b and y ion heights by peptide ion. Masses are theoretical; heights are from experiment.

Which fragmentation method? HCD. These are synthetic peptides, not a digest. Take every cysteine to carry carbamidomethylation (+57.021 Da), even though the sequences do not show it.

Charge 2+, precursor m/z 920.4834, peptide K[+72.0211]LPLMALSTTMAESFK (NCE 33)
147.11 18 y1
294.18 11 y2
314.21 32 b2
381.21 33 y3
411.26 21 b3
510.26 19 y4
524.34 7 b4
581.29 28 y5
655.38 4 b5
712.33 19 y6
726.42 5 b6
763.88 5 y14 2+
813.38 27 y7
914.43 30 y8
1001.46 100 y9
1114.54 53 y10
1185.58 74 y11
1316.62 77 y12
1429.71 18 y13
1526.76 80 y14

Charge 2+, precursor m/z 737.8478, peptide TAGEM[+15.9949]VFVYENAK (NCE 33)
147.11 100 y1
173.09 21 b2
218.15 14 y2
230.11 12 b3
332.19 25 y3
359.16 8 b4
461.24 13 y4
506.19 7 b5
624.30 38 y5
687.32 26 y12 2+
723.37 33 y6
870.44 59 y7
969.50 27 y8
1116.54 10 y9
1302.60 13 y11

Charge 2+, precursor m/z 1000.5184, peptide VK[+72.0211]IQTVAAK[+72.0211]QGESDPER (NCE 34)
175.12 12 y1
300.19 70 b2
401.21 100 y3
413.28 20 b3
442.27 8 b8 2+
516.24 5 y4
541.33 6 b4
603.27 12 y5
642.38 4 b5
789.34 17 y7
917.40 16 y8
1117.51 23 y9
1188.55 27 y10
1259.59 51 y11
1358.65 23 y12
1459.70 26 y13
1587.76 16 y14
1700.84 22 y15

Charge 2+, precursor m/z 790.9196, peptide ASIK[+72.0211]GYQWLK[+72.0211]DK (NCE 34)
147.11 12 y1
159.08 6 b2
262.14 25 y2
272.16 19 b3
445.24 1 y6 2+
462.26 68 y3
472.28 5 b4
529.30 3 b5
575.34 38 y4
655.34 7 y9 2+
660.35 11 b10 2+
692.36 2 b6
711.89 2 y10 2+
717.87 44 b11 2+
761.42 28 y5
820.42 4 b7
889.48 15 y6
1052.54 18 y7
1109.56 100 y8
1119.58 1 b9
1309.68 25 y9
1422.76 2 y10

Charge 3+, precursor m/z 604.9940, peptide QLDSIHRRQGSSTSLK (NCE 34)
147.11 19 y1
242.15 1 b2
260.20 3 y2
347.23 2 y3
357.18 5 b3
404.21 3 y8 2+
444.21 100 b4
557.29 6 b5
596.32 13 b10 2+
807.42 2 y8

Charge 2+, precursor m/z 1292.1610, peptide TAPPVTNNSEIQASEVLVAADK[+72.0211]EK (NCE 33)
476.27 57 y3
591.30 39 y4
662.34 44 y5
733.37 70 y6
832.44 52 y7
945.53 30 y8
1044.59 22 y9
1206.12 100 y22 2+
1260.67 29 y11
1331.71 25 y12
1572.85 43 y14

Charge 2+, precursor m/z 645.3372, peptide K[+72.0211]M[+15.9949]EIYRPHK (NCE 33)
348.16 33 b2
381.22 35 y3
537.33 17 y4
700.39 39 y5
813.47 29 y6
909.45 30 b6
942.52 100 y7
1089.55 16 y8

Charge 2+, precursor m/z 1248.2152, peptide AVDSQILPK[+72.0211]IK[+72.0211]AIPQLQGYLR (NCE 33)
171.11 5 b2
175.12 5 y1
286.14 10 b3
288.20 2 y2
373.17 5 b4
451.27 1 y3
501.23 18 b5
508.29 6 y4
569.33 1 b10 2+
614.31 21 b6
636.35 5 y5
727.40 7 b7
749.43 3 y6
877.49 2 y7
885.02 5 y14 2+
974.54 100 y8
1024.57 2 b9
1087.63 18 y9
1137.65 1 b10
1158.66 23 y10
1358.78 33 y11
1408.80 1 b12
1471.86 17 y12
1671.98 4 y13
1769.03 91 y14
1882.12 16 y15
1995.20 2 y16

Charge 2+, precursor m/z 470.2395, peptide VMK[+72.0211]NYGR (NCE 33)
175.12 18 y1
231.12 6 b2
232.14 7 y2
355.19 6 y5 2+
395.20 14 y3
420.71 11 y6 2+
431.23 4 b3
509.25 49 y4
709.36 100 y5
840.40 50 y6

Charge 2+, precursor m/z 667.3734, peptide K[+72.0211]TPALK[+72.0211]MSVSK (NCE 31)
147.11 34 y1
234.14 13 y2
302.17 43 b2
392.23 2 b6 2+
399.22 6 b3
420.25 9 y4
432.75 1 y7 2+
457.75 1 b7 2+
470.26 6 b4
501.27 2 b8 2+
516.79 76 y9 2+
550.80 1 b9 2+
551.29 13 y5
583.34 2 b5
751.40 22 y6
783.46 2 b6
864.49 16 y7
935.52 18 y8
1001.53 2 b8
1032.58 100 y9
1100.60 1 b9
1133.62 4 y10

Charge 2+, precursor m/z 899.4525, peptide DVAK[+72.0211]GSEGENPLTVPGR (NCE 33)
175.12 12 y1
215.10 14 b2
232.14 3 y2
286.14 6 b3
329.19 100 y3
428.26 22 y4
486.26 4 b4
529.31 11 y5
543.28 3 b5
630.31 1 b6
642.39 2 y6
739.45 22 y7
756.89 1 y14 2+
759.35 1 b7
853.49 11 y8
945.42 2 b9
982.53 4 y9
1039.55 20 y10
1059.46 2 b10
1156.51 1 b11
1168.60 10 y11
1255.63 15 y12
1269.60 1 b12
1312.65 56 y13
1370.64 1 b13
1512.77 5 y14
1583.80 2 y15

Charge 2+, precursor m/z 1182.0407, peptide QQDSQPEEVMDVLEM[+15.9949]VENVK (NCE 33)
147.11 84 y1
257.12 100 b2
360.22 66 y3
459.18 55 b4
489.27 94 y4
588.34 95 y5
977.50 57 y8

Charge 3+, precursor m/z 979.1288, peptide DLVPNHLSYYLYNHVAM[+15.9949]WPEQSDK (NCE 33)
147.11 21 y1
229.12 100 b2
262.14 13 y2
328.19 7 b3
477.23 16 y4
606.27 4 y5
672.31 6 y11 2+
676.34 7 b6
703.33 90 y6
789.43 5 b7
889.41 28 y7
1023.99 5 b17 2+
1030.46 5 y16 2+
1036.44 12 y8
1039.52 9 b9
1073.98 12 y17 2+
1107.48 34 y9
1202.58 7 b10
1206.55 14 y10
1304.60 6 y21 2+
1315.67 8 b11
1343.60 7 y11
1457.65 6 y12
1592.77 13 b13

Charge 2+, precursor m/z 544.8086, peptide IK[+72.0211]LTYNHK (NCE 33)
147.11 8 y1
284.17 21 y2
314.21 53 b2
388.21 1 y6 2+
398.21 16 y3
427.29 7 b3
488.27 23 y7 2+
528.34 3 b4
561.28 16 y4
662.33 46 y5
775.41 100 y6
975.53 36 y7